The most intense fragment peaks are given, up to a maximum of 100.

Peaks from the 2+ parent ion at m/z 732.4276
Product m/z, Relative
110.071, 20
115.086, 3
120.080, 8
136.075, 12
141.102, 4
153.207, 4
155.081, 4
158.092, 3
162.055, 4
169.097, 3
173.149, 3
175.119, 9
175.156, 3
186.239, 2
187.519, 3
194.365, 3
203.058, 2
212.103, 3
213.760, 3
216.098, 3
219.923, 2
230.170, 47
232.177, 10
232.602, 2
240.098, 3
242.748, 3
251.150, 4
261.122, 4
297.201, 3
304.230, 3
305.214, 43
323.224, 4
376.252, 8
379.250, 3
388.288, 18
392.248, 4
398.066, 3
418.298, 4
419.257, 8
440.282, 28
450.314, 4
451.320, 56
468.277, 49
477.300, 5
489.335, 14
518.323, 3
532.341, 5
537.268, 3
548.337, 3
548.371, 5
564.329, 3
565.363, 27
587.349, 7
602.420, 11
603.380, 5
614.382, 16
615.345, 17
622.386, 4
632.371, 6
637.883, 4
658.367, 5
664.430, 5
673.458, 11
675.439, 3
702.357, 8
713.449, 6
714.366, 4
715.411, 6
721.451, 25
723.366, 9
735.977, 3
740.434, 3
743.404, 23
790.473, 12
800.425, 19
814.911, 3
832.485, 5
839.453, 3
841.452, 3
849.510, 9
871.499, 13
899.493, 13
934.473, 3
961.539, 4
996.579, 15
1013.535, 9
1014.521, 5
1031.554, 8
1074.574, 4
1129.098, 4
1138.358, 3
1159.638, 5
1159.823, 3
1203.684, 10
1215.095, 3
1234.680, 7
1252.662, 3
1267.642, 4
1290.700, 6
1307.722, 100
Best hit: (tmtpro)-YFQGVNK(tmtpro), probability 0.99
Modified residues: a TMTpro tag on the N-terminus and a TMTpro tag on K7; Molecular formula: C56[13C]14H108N12[15N]4O17; Calculated mass: 1462.8429 Da; Error: -1.6 ppm; Explained intensity: 42%; Bonds covered: 6 of 6; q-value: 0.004; Organism: Mus musculus; Termini: one end was not made by the enzyme
Assignments: 120.080 = Imm-F | 136.075 = Imm-Y | 305.214 = intact tag | 440.282 = a1 | 451.320 = y1 | 468.277 = b1 | 548.337 = y2-NH3 | 565.363 = y2 | 587.349 = a2 | 615.345 = b2 | 664.430 = y3 | 715.411 = a3 | 721.451 = y4 | 743.404 = b3 | 800.425 = b4 | 832.485 = y5-NH3 | 849.510 = y5 | 871.499 = a5 | 899.493 = b5 | 996.579 = y6 | 1013.535 = b6

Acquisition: Taxonomy: Mus musculus. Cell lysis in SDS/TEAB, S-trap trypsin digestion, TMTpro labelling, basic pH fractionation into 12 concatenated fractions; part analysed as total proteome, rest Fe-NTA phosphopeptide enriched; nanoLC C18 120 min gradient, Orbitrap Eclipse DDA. Experimental condition: material: chondrocytes; extract: total protein (unenriched); fraction: 04. The proteins underwent trypsin digestion.